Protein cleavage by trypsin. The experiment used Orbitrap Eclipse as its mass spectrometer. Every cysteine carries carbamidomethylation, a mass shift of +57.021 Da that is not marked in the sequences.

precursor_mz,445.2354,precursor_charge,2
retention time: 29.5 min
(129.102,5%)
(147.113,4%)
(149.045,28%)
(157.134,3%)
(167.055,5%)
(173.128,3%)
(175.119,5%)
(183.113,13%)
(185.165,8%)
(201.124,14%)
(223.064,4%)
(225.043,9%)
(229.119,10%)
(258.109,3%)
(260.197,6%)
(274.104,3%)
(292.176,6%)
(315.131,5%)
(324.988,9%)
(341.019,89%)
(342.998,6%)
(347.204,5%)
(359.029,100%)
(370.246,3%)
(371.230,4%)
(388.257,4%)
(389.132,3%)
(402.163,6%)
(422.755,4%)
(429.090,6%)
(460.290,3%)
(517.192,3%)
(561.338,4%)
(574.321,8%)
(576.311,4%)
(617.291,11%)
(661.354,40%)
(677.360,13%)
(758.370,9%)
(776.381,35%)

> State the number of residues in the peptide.
Residue count: 8.

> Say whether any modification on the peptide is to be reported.
No reportable modification.

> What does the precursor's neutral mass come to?
Neutral mass = 2 × (m/z − 1.00728) = 888.456 Da.

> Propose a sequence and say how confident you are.
LDSGEQLK
Confidence: firm

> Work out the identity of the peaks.
y1 +K 147.11 | y2 +L 260.20 | y3 +Q 388.26 | y5 +GE 574.32 | y6 +S 661.35 | y7 +D 776.38 | b2 +LD 229.12 | y1-H2O 129.10 | y3-H2O 370.25 | y3-NH3 371.23 | y7-H2O 758.37 | a2 201.12 | int(SGE) 274.10 | int(GEQ) 315.13 | int(DSGE) 389.13 | int(SGEQ) 402.16

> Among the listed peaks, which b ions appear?
b2.

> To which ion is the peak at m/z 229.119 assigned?
Assignment for m/z 229.119: b2, i.e. the first 2 residues (LD), charge 1+.